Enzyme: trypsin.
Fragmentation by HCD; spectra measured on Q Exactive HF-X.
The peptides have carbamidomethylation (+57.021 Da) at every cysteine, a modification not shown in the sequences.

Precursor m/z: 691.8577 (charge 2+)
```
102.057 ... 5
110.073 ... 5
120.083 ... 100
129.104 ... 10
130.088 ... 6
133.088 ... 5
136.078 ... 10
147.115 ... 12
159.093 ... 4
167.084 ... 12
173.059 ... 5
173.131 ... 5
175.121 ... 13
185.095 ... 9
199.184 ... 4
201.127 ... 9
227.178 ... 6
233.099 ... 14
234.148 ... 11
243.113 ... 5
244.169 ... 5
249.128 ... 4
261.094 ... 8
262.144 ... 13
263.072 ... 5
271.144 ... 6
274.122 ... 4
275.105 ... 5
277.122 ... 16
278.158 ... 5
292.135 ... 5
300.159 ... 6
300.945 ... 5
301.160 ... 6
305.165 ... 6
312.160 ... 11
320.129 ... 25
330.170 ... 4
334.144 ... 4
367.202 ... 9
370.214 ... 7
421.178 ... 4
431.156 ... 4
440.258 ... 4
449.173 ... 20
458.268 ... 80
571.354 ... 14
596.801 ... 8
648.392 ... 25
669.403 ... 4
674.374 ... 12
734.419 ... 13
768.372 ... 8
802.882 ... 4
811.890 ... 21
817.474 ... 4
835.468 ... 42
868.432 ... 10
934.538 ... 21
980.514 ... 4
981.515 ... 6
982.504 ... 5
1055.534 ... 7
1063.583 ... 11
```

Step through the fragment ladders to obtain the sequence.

Precursor m/z 691.8577, charge 2+, neutral mass 1381.701 Da.

With water plus a proton (19.018) as the starting point, the y ladder from the C-terminus reads:
y1 147.115: +128.097 = K
y2 262.144: +115.029 = D
y4 458.268: +196.124 = maybe P + V; order not shown
y5 571.354: +113.086 = L/I
y6 734.419: +163.065 = Y
y7 835.468: +101.049 = T
y8 934.538: +99.070 = V
y9 1063.583: +129.045 = E
Remainder from the last y ion to MH+: 319.13 = a stretch that the mass alone does not identify

b series, read from the N-terminus, beginning at a proton (1.007):
b2 173.059: +172.052 = maybe D + G; order not shown
b3 320.129: +147.070 = F
b4 449.173: +129.044 = E

Result: <172.052>FEVTYL<196.124>DK, incomplete where a mass is shown. Each L may be isoleucine.

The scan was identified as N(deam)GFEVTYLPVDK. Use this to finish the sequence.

172.052: N(deam)G, 172.048 by calculation
196.124: PV, 196.121 by calculation
Its calculated mass is 1381.677 Da, and the precursor gives 1381.701.

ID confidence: 0.98
Annotated peaks:
* 120.083 = Imm-F
* 458.268 = y4
* 835.468 = y7
* 320.129 = b3
* 934.538 = y8
* 449.173 = b4
* 277.122 = int(FE)
* 571.354 = y5
* 734.419 = y6
* 262.144 = y2
* 147.115 = y1
* 1063.583 = y9
* 312.160 = int(PVD)
* 129.104 = y1-H2O
* 136.078 = Imm-Y
* 201.127 = int(VT)
* 130.088 = y1-NH3
* 102.057 = Imm-E
* 173.131 = int(VT-CO)
* 292.135 = a3
* 173.059 = b2
* 334.144 = int(GFE)
* 421.178 = a4
* 330.170 = int(EVT)
* 440.258 = y4-H2O
* 249.128 = int(FE-CO)